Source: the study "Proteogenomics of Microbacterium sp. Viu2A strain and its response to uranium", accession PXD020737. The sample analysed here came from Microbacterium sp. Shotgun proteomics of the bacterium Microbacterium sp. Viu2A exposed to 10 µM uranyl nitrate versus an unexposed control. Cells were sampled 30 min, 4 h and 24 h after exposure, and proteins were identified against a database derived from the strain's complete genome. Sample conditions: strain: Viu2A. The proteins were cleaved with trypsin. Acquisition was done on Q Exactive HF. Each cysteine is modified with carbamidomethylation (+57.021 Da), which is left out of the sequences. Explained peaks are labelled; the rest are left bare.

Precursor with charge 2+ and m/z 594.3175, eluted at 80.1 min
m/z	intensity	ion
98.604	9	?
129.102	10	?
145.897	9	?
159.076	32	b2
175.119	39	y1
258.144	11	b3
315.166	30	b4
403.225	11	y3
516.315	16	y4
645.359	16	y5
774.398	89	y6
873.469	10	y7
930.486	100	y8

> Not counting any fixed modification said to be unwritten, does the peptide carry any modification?
The answer is no.

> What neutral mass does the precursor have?
The value is 1186.620 Da, the product of (m/z − 1.00728) and 2.

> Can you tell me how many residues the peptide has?
The peptide has 11 residues.

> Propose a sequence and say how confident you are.
TGVGVEELLDR
Posterior probability: 0.99

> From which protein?
Elongation factor 4 (lepA, A0AAJ5VDQ4, Microbacterium maritypicum), residues 179 to 189.

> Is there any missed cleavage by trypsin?
No, none.

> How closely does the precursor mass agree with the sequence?
The mass error is +0.9 ppm, as the calculated m/z is 594.3170.

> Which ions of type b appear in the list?
b2, b3 and b4.